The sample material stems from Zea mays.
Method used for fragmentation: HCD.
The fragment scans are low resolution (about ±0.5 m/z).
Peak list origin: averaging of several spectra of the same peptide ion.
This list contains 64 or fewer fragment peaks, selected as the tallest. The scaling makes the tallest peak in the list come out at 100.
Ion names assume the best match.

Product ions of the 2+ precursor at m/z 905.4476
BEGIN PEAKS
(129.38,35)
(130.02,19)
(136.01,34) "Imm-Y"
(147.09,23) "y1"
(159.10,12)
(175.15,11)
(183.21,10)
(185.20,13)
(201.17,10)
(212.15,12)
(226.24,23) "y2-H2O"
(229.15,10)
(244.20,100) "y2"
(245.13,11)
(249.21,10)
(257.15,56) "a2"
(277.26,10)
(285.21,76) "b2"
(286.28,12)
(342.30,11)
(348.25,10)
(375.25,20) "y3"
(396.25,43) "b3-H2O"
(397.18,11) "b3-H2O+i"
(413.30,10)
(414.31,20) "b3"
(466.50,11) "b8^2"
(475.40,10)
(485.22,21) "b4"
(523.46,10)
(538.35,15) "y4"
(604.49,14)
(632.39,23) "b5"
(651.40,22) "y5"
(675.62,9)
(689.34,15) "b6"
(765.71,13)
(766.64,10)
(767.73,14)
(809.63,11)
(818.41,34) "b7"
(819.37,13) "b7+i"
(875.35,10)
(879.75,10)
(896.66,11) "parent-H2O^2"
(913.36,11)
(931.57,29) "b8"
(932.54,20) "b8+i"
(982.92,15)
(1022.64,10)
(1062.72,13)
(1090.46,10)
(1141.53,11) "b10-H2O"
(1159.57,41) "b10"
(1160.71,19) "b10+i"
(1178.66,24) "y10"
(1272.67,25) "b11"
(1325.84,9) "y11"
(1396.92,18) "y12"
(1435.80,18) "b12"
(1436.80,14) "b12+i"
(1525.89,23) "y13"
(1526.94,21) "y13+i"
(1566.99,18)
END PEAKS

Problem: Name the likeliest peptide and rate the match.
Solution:
- HFEAFGEILDLYMPK (0.99)

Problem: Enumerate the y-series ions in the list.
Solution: y1, y2, y3, y4, y5, y10, y11, y12 and y13.

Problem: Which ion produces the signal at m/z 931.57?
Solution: At m/z 931.57 the ion is b8, which denotes the first 8 residues (HFEAFGEI), charge 1+.

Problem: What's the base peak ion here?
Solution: The peak at m/z 244.20 comes from y2, that is, the last 2 residues (PK), charge 1+.